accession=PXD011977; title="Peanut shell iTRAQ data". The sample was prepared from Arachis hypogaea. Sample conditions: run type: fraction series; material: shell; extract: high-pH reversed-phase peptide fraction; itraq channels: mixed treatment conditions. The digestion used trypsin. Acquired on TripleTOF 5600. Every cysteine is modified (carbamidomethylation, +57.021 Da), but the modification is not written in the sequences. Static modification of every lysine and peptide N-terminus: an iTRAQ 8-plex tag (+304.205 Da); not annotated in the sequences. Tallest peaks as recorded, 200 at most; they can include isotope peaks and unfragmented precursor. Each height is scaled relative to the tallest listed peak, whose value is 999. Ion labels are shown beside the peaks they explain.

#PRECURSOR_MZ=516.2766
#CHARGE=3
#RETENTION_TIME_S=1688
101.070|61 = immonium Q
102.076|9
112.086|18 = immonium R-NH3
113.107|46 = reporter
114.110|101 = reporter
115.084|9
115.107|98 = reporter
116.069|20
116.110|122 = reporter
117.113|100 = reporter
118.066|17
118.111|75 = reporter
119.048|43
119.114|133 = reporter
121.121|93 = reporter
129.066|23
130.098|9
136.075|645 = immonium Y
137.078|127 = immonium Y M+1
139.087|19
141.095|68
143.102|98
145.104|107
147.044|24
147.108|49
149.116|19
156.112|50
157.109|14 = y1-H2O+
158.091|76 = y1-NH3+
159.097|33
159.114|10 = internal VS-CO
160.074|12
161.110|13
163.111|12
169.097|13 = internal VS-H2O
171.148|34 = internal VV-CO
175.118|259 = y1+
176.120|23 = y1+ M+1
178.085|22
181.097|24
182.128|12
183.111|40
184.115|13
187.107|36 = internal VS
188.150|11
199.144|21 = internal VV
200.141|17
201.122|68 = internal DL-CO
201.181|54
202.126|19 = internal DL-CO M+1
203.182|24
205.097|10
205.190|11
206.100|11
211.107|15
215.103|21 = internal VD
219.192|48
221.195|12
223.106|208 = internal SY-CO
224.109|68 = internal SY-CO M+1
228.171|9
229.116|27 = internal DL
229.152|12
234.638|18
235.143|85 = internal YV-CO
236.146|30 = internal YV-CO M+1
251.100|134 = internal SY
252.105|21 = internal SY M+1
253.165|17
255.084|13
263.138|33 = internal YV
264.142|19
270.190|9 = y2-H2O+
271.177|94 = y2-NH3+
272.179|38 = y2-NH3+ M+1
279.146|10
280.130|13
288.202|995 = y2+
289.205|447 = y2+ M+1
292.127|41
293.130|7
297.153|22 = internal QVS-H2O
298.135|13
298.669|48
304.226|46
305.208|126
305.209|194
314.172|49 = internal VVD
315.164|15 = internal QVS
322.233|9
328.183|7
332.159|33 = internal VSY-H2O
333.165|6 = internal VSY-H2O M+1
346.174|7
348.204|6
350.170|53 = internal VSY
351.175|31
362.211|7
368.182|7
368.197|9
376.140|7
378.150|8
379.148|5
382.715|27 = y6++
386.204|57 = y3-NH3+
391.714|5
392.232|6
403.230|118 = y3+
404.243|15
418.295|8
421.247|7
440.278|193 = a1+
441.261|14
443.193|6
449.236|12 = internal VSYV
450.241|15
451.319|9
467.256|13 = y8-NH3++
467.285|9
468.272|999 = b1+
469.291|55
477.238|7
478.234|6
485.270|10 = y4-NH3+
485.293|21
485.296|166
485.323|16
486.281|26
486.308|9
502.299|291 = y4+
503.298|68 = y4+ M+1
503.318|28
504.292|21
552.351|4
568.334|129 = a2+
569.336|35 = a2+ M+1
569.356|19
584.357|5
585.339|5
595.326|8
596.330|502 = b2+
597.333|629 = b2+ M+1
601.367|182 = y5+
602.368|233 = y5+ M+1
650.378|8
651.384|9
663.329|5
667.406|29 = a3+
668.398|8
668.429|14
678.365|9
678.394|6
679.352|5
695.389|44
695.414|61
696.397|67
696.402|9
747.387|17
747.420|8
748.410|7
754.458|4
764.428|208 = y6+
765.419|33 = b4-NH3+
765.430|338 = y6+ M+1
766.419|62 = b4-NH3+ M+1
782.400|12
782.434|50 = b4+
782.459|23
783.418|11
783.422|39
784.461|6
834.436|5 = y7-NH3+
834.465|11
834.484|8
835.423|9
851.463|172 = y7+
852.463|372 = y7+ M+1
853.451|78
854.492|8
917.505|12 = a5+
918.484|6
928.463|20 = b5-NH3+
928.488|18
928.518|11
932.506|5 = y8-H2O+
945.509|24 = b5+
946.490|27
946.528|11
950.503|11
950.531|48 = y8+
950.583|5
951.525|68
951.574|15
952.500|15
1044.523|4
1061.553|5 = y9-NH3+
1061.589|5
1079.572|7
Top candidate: YQVSYVVDLR via the M+1 peak - very likely
Modified residues: only the fixed ones
Molecular formula: C64[13C]7H112N17[15N]O20
Monoisotopic mass: 1544.8505 Da
Matched intensity: 77%